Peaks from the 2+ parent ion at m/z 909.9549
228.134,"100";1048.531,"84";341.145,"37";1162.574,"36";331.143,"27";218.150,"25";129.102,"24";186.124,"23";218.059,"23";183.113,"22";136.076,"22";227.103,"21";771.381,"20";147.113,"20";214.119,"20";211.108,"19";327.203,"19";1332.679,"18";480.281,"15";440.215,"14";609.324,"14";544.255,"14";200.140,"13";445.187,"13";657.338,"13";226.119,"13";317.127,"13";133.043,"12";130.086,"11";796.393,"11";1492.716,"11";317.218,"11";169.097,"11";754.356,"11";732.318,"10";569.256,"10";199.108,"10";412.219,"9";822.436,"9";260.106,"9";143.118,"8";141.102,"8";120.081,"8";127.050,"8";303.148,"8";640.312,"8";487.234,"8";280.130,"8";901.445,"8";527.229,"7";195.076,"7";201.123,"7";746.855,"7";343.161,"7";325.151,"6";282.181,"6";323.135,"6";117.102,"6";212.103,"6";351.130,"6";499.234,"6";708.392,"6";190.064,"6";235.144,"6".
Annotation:
  147.113 y1 +K
  218.150 y2 +A
  317.218 y3 +V
  480.281 y4 +Y
  609.324 y5 +E
  708.392 y6 +V
  822.436 y7 +N
  1048.531 y9 +PE
  1162.574 y10 +N
  1332.679 y12 +GL
  1492.716 y13 +C(+57.02)
  746.855 y13(2+)
  796.393 y14(2+) +V
  228.134 b2 +IN
  327.203 b3 +V
  487.234 b4 +C(+57.02)
  544.255 b5 +G
  657.338 b6 +L
  771.381 b7 +N
  129.102 y1-18
  130.086 y1-17
  201.123 y2-17
  211.108 b2-17
  527.229 b5-17
  640.312 b6-17
  754.356 b7-17
  200.140 a2
  901.445 p-17(2+)
  186.124 internal-NV-28
  190.064 internal-C(+57.02)G-28
  199.108 internal-PE-28
  212.103 internal-NP
  214.119 internal-NV
  218.059 internal-C(+57.02)G
  227.103 internal-PE
  260.106 internal-VC(+57.02)
  317.127 internal-VC(+57.02)G
  323.135 internal-NPE-18
  325.151 internal-ENV-18
  331.143 internal-C(+57.02)GL
  341.145 internal-NPE
  343.161 internal-ENV
  440.215 internal-PENV
  445.187 internal-C(+57.02)GLN
  569.256 internal-PENVE
  732.318 internal-PENVEY
  133.043 C(cam) immonium
  136.076 Y immonium
Interpretation: INVC(+57.02)GLNPENVEYVAK (prob. 99%)
Modifications: carbamidomethylation on C4 | Calculated monoisotopic mass: 1817.8982 Da | Cleavages seen: 13 of 15 | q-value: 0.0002 | Precursor neutral mass: 1817.895 Da

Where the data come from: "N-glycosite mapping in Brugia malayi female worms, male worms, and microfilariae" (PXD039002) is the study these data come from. This one is from Brugia malayi. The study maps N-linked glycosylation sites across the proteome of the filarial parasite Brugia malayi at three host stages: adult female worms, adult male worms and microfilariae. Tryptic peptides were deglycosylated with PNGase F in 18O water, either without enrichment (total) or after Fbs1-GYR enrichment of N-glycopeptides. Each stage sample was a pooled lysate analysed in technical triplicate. The sample: material: microfilariae; time: microfilariae; treatment: PNGase F deglycosylation in 18O water; extract: total tryptic peptides (no enrichment). Peptides were generated by digestion with trypsin. Recorded with HCD fragmentation (instrument: Q Exactive).